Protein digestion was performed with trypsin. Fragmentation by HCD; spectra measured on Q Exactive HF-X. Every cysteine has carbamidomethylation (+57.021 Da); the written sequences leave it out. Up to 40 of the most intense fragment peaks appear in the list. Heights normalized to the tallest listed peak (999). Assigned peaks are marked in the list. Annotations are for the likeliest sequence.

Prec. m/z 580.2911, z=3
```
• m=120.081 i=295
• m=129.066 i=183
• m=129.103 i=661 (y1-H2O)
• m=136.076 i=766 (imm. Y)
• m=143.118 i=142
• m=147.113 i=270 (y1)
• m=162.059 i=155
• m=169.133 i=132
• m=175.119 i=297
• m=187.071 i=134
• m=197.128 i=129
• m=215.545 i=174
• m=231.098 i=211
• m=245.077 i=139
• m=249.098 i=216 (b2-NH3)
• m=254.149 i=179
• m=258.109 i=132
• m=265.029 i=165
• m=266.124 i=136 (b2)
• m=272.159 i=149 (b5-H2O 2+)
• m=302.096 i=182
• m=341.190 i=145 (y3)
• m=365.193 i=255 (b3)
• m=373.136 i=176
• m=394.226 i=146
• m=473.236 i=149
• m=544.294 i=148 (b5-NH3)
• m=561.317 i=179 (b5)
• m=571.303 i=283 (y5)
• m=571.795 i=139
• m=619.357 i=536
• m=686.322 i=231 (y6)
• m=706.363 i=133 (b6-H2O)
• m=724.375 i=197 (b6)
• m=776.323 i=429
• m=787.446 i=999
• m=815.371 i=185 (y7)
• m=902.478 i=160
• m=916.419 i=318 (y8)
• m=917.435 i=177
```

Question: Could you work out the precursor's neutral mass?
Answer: 1737.851 Da, where the mass equals 3 times (m/z − 1.00728).

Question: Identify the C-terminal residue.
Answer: K (lysine).

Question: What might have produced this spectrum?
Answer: QHVPVYVTEDMVGHK 0.99

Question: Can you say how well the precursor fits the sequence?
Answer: Error in ppm: +0.4 (calculated m/z 580.2909).